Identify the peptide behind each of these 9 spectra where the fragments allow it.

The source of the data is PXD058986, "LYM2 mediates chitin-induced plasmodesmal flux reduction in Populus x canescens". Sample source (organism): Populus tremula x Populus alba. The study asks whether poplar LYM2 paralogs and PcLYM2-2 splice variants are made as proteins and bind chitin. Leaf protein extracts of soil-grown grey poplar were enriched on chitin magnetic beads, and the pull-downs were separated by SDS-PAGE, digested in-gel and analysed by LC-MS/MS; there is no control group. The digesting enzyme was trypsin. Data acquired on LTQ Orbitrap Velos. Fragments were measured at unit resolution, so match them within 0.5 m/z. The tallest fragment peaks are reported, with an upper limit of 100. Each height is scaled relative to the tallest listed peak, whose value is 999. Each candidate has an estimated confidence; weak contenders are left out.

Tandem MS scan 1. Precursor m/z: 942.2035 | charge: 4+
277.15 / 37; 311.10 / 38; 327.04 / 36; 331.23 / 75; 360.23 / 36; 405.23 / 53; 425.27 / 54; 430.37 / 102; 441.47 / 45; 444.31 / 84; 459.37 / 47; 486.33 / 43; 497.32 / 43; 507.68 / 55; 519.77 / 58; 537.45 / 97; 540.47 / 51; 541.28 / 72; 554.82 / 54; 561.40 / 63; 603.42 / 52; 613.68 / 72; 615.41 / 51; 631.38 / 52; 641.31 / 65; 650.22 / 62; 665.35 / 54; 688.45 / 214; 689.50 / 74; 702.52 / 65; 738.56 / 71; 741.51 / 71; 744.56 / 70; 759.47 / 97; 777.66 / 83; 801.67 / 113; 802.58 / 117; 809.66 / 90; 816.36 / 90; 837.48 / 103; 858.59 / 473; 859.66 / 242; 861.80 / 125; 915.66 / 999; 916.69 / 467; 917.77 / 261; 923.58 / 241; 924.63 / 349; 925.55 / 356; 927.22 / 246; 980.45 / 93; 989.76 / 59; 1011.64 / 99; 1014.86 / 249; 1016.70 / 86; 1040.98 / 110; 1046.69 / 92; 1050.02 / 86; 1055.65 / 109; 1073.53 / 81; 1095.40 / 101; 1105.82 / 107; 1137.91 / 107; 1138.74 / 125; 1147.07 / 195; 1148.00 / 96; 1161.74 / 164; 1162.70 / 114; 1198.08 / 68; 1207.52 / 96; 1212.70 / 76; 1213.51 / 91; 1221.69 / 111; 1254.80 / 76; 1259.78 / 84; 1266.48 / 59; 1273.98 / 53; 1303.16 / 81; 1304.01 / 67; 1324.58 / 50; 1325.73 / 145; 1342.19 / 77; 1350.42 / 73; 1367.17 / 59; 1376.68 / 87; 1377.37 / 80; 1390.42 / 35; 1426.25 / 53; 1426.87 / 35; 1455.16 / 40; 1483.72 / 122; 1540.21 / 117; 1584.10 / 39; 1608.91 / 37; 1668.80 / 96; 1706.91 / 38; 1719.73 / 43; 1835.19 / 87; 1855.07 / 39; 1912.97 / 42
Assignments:
* 331.23 = y3
* 430.37 = y4
* 631.38 = b6-H2O
* 688.45 = y6
* 689.50 = y6 iso1
* 759.47 = b7-H2O
* 777.66 = b7
* 801.67 = y7
* 816.36 = b8-H2O
* 858.59 = y8
* 859.66 = y8 iso1
* 915.66 = y9
* 916.69 = y9 iso1
* 927.22 = b17 2+
* 1014.86 = y10
* 1046.69 = b10
* 1095.40 = b20-H2O 2+
* 1138.74 = b21-H2O 2+
* 1161.74 = y11 or b11
* 1912.97 = y17
Candidate: EGVESFQGVLDGKYDDLPEQSFYM[Oxidation]VGGIEEVIAK picked at isotope +1
Confidence: moderate, 65%
Alternatives: EGVESFQGVLDGKYDDLPEQ[Deamidated]SFYM[Oxidation]VGGIEEVIAK (very low, 15%); EGVESFQ[Deamidated]GVLDGKYDDLPEQSFYM[Oxidation]VGGIEEVIAK (very low, 10%)

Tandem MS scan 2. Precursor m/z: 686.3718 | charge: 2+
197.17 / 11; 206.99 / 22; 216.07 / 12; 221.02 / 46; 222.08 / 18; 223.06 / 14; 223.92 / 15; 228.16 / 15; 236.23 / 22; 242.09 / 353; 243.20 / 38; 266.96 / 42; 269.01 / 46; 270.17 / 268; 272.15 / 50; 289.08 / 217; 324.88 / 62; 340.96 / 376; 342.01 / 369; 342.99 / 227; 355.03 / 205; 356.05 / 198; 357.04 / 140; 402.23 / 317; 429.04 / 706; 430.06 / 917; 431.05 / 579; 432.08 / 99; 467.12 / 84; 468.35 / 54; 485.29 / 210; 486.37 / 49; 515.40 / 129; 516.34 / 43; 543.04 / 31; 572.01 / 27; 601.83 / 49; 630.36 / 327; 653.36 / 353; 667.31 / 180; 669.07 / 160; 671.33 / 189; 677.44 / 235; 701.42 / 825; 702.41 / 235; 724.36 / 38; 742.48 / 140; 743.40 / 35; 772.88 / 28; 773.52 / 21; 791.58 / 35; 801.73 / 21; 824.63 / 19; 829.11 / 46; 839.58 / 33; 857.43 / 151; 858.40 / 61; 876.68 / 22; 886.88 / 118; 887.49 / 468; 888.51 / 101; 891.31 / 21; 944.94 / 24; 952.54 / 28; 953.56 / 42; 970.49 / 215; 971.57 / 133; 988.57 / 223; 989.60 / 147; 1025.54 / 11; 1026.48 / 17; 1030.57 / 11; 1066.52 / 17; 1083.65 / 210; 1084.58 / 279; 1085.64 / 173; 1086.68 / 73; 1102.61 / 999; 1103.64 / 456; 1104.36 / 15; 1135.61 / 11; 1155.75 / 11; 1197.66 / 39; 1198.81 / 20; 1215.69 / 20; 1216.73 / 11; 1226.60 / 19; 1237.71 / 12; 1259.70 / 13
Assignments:
* 242.09 = a2
* 270.17 = b2
* 272.15 = y2-NH3
* 289.08 = y2
* 402.23 = y3
* 485.29 = b4
* 486.37 = b4 iso1
* 515.40 = y4
* 516.34 = y4 iso1
* 630.36 = y5
* 653.36 = b5-H2O
* 671.33 = b5
* 677.44 = prec-H2O 2+
* 701.42 = y6
* 702.41 = y6 iso1
* 724.36 = b6-H2O
* 742.48 = b6
* 743.40 = b6 iso1
* 857.43 = b7
* 858.40 = b7 iso1
* 887.49 = y7
* 888.51 = y7 iso1
* 952.54 = b8-H2O
* 953.56 = b8-NH3
* 970.49 = b8
* 971.57 = b8 iso1
* 988.57 = y8
* 989.60 = y8 iso1
* 1083.65 = b9
* 1084.58 = y9-H2O
* 1085.64 = y9-H2O iso1
* 1102.61 = y9
* 1103.64 = y9 iso1
* 1215.69 = y10
* 1216.73 = y10 iso1
Candidate: [Carbamidomethyl]-VINTWADIINR
Confidence: moderate, 75%
Alternatives: none of these (very low, 25%)

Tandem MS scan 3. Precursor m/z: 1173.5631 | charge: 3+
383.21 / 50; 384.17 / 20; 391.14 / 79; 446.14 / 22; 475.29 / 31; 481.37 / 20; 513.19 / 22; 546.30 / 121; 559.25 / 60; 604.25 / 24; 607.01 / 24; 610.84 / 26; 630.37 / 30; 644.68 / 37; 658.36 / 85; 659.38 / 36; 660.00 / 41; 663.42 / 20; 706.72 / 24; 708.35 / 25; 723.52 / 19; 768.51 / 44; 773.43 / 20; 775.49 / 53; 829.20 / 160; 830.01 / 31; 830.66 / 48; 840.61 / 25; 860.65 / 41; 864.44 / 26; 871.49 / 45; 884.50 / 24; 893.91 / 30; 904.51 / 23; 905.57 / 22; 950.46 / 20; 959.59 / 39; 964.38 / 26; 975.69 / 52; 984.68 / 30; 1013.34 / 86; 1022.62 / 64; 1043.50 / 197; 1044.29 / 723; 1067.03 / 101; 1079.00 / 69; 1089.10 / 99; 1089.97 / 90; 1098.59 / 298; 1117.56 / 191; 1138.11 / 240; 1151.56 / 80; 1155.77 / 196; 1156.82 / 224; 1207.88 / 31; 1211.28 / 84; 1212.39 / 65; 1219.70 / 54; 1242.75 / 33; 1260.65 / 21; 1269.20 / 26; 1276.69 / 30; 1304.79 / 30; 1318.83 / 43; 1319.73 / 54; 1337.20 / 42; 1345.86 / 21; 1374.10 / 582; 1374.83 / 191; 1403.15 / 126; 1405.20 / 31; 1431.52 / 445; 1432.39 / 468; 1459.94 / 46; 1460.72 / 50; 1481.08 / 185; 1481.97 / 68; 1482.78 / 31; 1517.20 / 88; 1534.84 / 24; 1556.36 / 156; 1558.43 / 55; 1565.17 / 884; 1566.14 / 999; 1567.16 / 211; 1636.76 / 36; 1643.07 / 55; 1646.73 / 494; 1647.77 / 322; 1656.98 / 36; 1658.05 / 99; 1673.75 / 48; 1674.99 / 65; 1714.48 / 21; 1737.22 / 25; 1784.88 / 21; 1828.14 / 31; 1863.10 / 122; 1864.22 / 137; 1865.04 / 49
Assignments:
* 475.29 = y4
* 559.25 = b5
* 658.36 = b6
* 659.38 = b6 iso1
* 773.43 = b7
* 829.20 = y14 2+
* 904.51 = y7
* 1098.59 = b10
* 1211.28 = y21 2+
* 1219.70 = y10
* 1318.83 = y11
* 1374.10 = y24 2+
* 1431.52 = y25 2+
* 1481.08 = y26 2+
* 1565.17 = y28 2+
* 1646.73 = y29 2+
* 1656.98 = y14
* 1784.88 = y15
* 1863.10 = b17
* 1864.22 = b17 iso1
Candidate: [Carbamidomethyl]-GIYPAVDPLDSTSTM[Oxidation]LQPQIVGEEHYETAQR
Confidence: moderate, 70%
Alternatives: none of these (very low, 30%)

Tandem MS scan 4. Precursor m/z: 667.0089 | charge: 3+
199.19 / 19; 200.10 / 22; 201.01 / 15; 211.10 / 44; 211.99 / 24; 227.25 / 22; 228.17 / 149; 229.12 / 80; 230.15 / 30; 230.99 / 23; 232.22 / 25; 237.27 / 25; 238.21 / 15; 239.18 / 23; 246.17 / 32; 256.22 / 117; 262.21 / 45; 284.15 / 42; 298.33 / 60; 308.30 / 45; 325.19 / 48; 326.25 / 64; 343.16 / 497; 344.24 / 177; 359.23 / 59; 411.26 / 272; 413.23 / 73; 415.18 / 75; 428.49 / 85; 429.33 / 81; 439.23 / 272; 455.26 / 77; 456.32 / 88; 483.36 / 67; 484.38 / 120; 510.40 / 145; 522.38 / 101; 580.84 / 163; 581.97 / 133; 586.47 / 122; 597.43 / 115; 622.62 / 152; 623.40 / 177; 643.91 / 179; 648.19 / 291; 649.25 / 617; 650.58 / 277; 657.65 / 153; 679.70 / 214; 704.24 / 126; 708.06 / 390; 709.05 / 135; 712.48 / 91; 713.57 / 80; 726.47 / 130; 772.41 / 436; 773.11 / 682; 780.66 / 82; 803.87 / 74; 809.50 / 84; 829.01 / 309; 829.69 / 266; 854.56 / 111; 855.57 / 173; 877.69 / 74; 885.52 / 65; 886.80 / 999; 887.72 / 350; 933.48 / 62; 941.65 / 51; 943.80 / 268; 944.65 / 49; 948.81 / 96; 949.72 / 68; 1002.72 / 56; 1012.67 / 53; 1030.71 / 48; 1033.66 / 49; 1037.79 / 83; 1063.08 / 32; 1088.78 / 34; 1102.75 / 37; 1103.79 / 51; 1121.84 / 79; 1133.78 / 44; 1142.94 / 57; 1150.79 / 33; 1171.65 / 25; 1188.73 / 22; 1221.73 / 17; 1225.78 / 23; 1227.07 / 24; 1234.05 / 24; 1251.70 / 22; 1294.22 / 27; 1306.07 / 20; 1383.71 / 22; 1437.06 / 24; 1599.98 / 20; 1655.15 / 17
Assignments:
* 200.10 = a2
* 211.10 = b2-NH3
* 228.17 = b2
* 246.17 = y2
* 325.19 = b3-H2O
* 343.16 = b3
* 359.23 = y3
* 439.23 = b4-NH3
* 456.32 = b4
* 586.47 = y10 2+
* 708.06 = y12 2+
* 772.41 = y13 2+
* 829.01 = y14 2+
* 886.80 = y15 2+
* 941.65 = b8
* 943.80 = y16 2+
* 1171.65 = y10
Candidate: LNDLED[Carbamidomethyl]ALQQAKEDLAR
Confidence: low, 40%
Alternatives: LNDLE[Carbamidomethyl]DALQQAKEDLAR (very low, 25%); none of these (very low, 35%)

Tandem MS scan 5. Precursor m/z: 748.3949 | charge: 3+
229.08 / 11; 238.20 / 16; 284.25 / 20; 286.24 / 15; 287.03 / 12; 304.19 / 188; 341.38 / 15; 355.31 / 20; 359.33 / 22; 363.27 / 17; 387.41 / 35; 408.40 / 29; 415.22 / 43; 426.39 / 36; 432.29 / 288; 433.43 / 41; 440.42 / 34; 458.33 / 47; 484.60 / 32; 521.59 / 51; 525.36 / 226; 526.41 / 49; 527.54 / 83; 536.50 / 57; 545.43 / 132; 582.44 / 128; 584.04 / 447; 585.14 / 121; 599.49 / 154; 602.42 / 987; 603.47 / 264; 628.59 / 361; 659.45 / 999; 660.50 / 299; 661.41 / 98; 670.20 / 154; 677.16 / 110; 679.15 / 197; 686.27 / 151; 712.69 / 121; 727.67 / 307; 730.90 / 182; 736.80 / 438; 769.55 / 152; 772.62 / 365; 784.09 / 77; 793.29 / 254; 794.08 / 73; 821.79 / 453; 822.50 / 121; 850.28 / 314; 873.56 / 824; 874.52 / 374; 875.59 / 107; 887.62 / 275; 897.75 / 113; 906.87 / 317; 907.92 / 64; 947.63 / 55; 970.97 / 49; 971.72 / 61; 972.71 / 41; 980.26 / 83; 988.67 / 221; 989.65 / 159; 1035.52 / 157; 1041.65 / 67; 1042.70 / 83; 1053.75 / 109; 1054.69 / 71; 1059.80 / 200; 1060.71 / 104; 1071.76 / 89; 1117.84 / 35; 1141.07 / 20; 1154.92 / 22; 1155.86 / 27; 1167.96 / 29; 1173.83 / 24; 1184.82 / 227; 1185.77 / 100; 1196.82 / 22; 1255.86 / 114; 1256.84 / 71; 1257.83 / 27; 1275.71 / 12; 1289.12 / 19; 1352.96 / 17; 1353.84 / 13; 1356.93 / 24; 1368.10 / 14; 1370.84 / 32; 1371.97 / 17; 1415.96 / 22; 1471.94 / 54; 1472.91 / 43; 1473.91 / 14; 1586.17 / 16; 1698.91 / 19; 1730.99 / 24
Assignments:
* 304.19 = y2
* 355.31 = b3
* 408.40 = b4-H2O
* 415.22 = y3-NH3
* 426.39 = b4
* 432.29 = y3
* 433.43 = y3 iso1
* 525.36 = b5
* 526.41 = b5 iso1
* 527.54 = b10-H2O 2+ or y4-H2O
* 536.50 = b10 2+
* 545.43 = y4
* 582.44 = b6
* 584.04 = b11-H2O 2+
* 602.42 = y5
* 603.47 = y5 iso1
* 628.59 = b12 2+
* 659.45 = y6
* 660.50 = y6 iso1
* 670.20 = b13-H2O 2+
* 677.16 = y13-H2O 2+
* 679.15 = b13 2+
* 686.27 = y13 2+
* 727.67 = b14-H2O 2+
* 736.80 = b14 2+
* 772.62 = y7
* 784.09 = b15-H2O 2+
* 793.29 = b15 2+
* 821.79 = b16 2+
* 822.50 = y15-H2O 2+
* 850.28 = b17 2+
* 873.56 = b8
* 874.52 = b8 iso1
* 887.62 = y8
* 897.75 = b18-H2O 2+
* 906.87 = b18 2+
* 971.72 = y9-NH3
* 972.71 = y9-NH3 iso1
* 988.67 = y9 or y19 2+
* 1035.52 = b20 2+
* 1041.65 = y10-H2O
* 1042.70 = y10-NH3
* 1059.80 = y10
* 1060.71 = y10 iso1
* 1071.76 = b10
* 1184.82 = b11
* 1185.77 = b11 iso1
* 1255.86 = b12
* 1256.84 = b12 iso1
* 1356.93 = b13
* 1370.84 = y13
* 1371.97 = y13 iso1
* 1471.94 = b14
* 1472.91 = b14 iso1
* 1698.91 = b17
Candidate: [Carbamidomethyl]-IPSAVGYQPTLATDLGGLQER
Confidence: moderate, 75%
Alternatives: none of these (very low, 25%)

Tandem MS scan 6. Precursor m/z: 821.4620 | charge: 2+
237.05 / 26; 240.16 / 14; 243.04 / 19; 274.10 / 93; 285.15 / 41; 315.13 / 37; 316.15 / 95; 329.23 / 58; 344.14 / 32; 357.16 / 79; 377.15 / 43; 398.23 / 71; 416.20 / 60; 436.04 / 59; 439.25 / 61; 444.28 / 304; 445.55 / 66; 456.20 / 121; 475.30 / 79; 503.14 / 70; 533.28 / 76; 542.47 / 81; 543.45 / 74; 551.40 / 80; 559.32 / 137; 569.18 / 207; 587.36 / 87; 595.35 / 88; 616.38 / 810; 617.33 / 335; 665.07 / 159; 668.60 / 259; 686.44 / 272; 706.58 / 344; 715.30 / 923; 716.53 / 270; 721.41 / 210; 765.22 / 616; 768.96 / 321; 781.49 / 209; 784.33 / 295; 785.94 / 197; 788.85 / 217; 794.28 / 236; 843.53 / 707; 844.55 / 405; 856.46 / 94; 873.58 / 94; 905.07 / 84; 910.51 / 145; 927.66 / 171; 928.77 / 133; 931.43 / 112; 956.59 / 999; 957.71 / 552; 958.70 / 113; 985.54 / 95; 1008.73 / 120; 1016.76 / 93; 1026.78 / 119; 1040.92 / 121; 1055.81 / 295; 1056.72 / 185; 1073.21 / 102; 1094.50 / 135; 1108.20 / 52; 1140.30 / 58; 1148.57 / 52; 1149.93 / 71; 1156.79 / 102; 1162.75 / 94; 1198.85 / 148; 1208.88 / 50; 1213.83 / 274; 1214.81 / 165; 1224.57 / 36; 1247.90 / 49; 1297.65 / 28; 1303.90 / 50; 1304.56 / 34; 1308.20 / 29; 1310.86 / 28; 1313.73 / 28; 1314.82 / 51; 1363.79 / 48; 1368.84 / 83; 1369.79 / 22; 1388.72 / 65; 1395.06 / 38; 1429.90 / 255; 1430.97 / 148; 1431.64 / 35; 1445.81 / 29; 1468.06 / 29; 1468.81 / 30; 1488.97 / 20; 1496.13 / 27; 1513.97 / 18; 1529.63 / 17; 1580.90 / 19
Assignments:
* 274.10 = y2
* 444.28 = y4
* 559.32 = y5 or a6
* 569.18 = b6-H2O
* 587.36 = b6
* 616.38 = y6
* 617.33 = y6 iso1
* 668.60 = b7-H2O
* 686.44 = b7
* 706.58 = y14-H2O 2+
* 715.30 = y7 or y14 2+
* 765.22 = y15 2+
* 781.49 = b8-H2O
* 843.53 = y8
* 844.55 = y8 iso1
* 910.51 = b9-NH3
* 927.66 = b9
* 956.59 = y9
* 957.71 = y9 iso1
* 1008.73 = b10-H2O
* 1026.78 = b10
* 1055.81 = y10
* 1056.72 = y10 iso1
* 1156.79 = y11
* 1198.85 = b12
* 1213.83 = y12
* 1214.81 = y12 iso1
* 1297.65 = y13-NH3
* 1314.82 = y13
* 1368.84 = b14
* 1369.79 = b14 iso1
* 1429.90 = y14
* 1430.97 = y14 iso1
* 1468.06 = b15
Candidate: IVN[Deamidated]TGTVLQVGDGIVR
Confidence: very high, 98%

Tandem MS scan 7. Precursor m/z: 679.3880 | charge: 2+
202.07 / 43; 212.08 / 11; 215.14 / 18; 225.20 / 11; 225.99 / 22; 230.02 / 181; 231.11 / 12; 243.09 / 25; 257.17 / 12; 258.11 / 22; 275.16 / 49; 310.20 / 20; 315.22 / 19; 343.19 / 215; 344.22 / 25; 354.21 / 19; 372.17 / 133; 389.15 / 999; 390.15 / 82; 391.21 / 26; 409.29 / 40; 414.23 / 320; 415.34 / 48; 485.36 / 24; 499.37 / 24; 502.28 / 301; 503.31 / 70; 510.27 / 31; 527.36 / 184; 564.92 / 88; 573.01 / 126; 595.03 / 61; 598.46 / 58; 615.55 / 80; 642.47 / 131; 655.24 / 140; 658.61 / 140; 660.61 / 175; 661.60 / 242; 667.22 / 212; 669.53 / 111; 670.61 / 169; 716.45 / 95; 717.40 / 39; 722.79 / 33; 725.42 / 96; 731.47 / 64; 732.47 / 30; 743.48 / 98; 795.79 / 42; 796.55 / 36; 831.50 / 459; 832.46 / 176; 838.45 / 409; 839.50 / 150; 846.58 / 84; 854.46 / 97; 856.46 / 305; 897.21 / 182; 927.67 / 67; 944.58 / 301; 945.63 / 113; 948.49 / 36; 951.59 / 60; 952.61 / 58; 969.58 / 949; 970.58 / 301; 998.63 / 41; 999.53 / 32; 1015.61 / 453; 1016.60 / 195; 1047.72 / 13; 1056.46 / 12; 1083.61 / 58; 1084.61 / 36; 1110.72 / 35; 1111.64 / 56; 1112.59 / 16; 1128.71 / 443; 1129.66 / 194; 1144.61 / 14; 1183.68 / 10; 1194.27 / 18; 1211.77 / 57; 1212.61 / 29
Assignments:
* 202.07 = a2
* 212.08 = b2-H2O
* 230.02 = b2
* 257.17 = y2-H2O
* 258.11 = y2-NH3
* 275.16 = y2
* 315.22 = a3
* 343.19 = b3
* 372.17 = y3-NH3
* 389.15 = y3
* 390.15 = y3 iso1
* 414.23 = b4
* 415.34 = b4 iso1
* 485.36 = y4-NH3
* 499.37 = a5
* 502.28 = y4
* 503.31 = y4 iso1
* 510.27 = b5-NH3
* 527.36 = b5
* 564.92 = y10 2+
* 598.46 = y5-NH3
* 615.55 = y5
* 642.47 = b6
* 670.61 = prec-H2O 2+
* 716.45 = y6
* 717.40 = y6 iso1
* 725.42 = b7-H2O
* 743.48 = b7
* 831.50 = y7
* 832.46 = y7 iso1
* 838.45 = b8-H2O
* 839.50 = b8-H2O iso1
* 856.46 = b8
* 944.58 = y8
* 945.63 = y8 iso1
* 951.59 = b9-H2O
* 969.58 = b9
* 970.58 = b9 iso1
* 998.63 = y9-NH3
* 999.53 = y9-NH3 iso1
* 1015.61 = y9
* 1016.60 = y9 iso1
* 1083.61 = b10
* 1084.61 = b10 iso1
* 1110.72 = y10-H2O
* 1111.64 = y10-NH3
* 1112.59 = y10-NH3 iso1
* 1128.71 = y10
* 1129.66 = y10 iso1
* 1211.77 = b11
* 1212.61 = b11 iso1
Candidate: [Carbamidomethyl]-TAIAIDTILNQK
Confidence: moderate, 65%
Alternatives: none of these (very low, 35%)

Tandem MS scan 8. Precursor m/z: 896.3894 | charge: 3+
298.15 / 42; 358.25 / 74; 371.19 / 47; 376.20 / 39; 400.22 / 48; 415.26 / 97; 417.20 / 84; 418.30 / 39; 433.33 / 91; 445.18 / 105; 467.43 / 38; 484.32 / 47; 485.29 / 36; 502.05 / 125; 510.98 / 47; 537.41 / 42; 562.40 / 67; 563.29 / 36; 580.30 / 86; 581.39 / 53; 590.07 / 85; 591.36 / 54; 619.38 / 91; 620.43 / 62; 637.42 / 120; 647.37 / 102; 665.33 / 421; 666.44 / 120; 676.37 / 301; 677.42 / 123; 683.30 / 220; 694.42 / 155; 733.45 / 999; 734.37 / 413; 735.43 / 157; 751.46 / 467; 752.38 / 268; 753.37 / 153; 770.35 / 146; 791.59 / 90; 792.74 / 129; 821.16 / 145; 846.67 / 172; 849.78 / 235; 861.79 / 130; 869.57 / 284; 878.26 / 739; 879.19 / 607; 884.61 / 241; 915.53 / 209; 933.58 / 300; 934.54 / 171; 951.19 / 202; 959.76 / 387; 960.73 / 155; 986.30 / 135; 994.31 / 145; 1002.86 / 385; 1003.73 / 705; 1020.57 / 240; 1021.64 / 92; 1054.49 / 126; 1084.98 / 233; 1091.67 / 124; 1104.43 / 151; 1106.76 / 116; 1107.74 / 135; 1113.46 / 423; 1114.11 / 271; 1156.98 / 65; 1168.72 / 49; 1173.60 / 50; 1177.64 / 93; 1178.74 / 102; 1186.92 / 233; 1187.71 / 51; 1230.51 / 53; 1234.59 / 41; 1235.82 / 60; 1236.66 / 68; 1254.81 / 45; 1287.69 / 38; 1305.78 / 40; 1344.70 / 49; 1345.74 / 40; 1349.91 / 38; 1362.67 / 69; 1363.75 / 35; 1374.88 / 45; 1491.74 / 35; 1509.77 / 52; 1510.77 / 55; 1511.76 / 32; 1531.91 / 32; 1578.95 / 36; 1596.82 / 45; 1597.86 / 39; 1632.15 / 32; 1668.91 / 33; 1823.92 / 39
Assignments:
* 298.15 = b5-H2O
* 358.25 = y4-H2O
* 415.26 = y5-H2O
* 433.33 = y5
* 445.18 = b6-H2O
* 510.98 = y12 2+
* 562.40 = y6-H2O
* 580.30 = y6
* 590.07 = y14 2+
* 619.38 = y7-H2O
* 637.42 = y7
* 665.33 = b8-H2O
* 666.44 = b8-H2O iso1
* 676.37 = y8-H2O
* 677.42 = y8-H2O iso1
* 683.30 = b8
* 694.42 = y8
* 733.45 = y9-H2O
* 734.37 = y9-H2O iso1
* 751.46 = y9
* 770.35 = b9
* 792.74 = y19 2+
* 821.16 = y20 2+
* 849.78 = y21 2+
* 878.26 = y22 2+
* 915.53 = b10-H2O
* 933.58 = b10
* 934.54 = b10 iso1
* 959.76 = y23 2+
* 1002.86 = y24 2+
* 1020.57 = y12
* 1021.64 = y12 iso1
* 1054.49 = b26 2+
* 1091.67 = y13
* 1104.43 = b13
* 1113.46 = y26 2+
* 1173.60 = b14-H2O
* 1177.64 = y27-H2O 2+
* 1178.74 = y14
* 1186.92 = y27 2+
* 1305.78 = b16
* 1362.67 = b17
* 1363.75 = b17 iso1
* 1491.74 = b18-H2O
* 1509.77 = b18
* 1510.77 = b18 iso1
* 1596.82 = b19
* 1597.86 = b19 iso1
* 1823.92 = b22
Candidate: GGGGSFGYSYGGGSGGGFSAS[Dehydrated]SLGGGFGGGSR
Confidence: moderate, 75%
Alternatives: GGGGSFGYSYGGGSGGGFSASS[Dehydrated]LGGGFGGGSR (very low, 10%); none of these (very low, 15%)

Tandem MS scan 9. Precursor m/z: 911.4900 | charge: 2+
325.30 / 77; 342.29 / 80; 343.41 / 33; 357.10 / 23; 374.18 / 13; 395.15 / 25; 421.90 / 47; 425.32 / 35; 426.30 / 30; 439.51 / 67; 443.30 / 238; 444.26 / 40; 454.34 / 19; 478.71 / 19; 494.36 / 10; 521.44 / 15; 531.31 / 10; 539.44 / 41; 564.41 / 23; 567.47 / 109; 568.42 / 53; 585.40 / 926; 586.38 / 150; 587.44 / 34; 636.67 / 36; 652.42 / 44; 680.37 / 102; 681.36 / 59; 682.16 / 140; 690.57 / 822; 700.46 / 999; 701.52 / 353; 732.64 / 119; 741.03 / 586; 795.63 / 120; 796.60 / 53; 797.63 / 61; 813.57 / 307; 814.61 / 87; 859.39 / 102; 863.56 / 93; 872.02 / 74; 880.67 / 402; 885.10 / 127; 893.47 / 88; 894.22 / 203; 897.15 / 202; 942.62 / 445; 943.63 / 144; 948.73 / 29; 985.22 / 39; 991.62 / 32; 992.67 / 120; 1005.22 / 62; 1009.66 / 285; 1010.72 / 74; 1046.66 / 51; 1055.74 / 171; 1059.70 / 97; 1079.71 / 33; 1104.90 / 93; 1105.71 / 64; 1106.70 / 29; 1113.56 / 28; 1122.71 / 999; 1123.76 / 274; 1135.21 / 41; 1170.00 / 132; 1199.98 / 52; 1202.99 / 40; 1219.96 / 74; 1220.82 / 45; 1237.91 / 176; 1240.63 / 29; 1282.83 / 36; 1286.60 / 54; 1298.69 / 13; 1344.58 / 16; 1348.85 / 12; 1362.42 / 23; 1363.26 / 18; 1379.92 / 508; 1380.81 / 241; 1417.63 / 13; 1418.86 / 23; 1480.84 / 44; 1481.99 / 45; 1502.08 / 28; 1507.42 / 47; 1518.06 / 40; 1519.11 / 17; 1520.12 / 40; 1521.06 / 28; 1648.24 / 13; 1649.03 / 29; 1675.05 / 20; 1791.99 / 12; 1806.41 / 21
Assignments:
* 325.30 = b3-NH3
* 342.29 = b3
* 425.32 = b4-H2O
* 443.30 = b4
* 444.26 = b4 iso1
* 567.47 = y5-H2O
* 585.40 = y5
* 586.38 = y5 iso1
* 690.57 = y12 2+
* 700.46 = y6
* 701.52 = y6 iso1
* 741.03 = y13 2+
* 795.63 = y7-H2O
* 797.63 = y14 2+
* 813.57 = y7
* 814.61 = y7 iso1
* 863.56 = b8-NH3
* 880.67 = b8
* 942.62 = y8
* 943.63 = y8 iso1
* 991.62 = b9-H2O
* 992.67 = b9-NH3
* 1009.66 = b9
* 1010.72 = b9 iso1
* 1055.74 = y9
* 1104.90 = b10-H2O
* 1122.71 = b10
* 1123.76 = b10 iso1
* 1237.91 = b11
* 1282.83 = y11
* 1379.92 = y12
* 1380.81 = y12 iso1
* 1480.84 = y13
* 1481.99 = y13 iso1
Candidate: [Formyl]-SLLTPLNLEIDPNAQR
Confidence: moderate, 70%
Alternatives: S[Formyl]LLTPLNLEIDPNAQR (very low, 20%)